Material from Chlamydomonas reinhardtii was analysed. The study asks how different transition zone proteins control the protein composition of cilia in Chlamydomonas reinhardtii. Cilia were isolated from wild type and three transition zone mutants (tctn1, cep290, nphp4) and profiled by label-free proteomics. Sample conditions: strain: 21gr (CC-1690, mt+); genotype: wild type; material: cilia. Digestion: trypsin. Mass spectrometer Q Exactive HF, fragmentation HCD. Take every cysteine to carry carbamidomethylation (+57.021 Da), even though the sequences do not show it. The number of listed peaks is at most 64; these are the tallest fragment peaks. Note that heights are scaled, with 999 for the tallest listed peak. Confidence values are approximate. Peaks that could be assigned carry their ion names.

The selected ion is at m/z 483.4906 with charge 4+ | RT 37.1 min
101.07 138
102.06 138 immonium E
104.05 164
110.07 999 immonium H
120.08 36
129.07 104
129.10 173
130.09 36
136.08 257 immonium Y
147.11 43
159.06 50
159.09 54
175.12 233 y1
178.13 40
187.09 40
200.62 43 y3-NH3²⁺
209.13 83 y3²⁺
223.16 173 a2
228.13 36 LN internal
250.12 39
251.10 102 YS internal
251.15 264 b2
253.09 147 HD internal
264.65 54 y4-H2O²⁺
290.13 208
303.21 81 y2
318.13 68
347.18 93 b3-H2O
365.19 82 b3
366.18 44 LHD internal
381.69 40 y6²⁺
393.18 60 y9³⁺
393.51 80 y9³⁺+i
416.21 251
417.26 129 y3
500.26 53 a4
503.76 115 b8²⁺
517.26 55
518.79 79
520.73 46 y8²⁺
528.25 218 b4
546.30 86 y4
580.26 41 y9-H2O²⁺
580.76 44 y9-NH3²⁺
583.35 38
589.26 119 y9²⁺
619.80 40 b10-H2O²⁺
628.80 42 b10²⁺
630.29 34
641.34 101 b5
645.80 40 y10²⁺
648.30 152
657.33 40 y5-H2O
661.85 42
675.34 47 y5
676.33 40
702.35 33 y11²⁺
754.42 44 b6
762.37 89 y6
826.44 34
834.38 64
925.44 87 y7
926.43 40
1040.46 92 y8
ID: HLNYLLHDYSEENKR - 0.99
Modifications: none
Error: -0.0 ppm
Source protein: Uncharacterized protein (CHLRE_08g372350v5, A8JEU9)
Observed mass: 1929.933 Da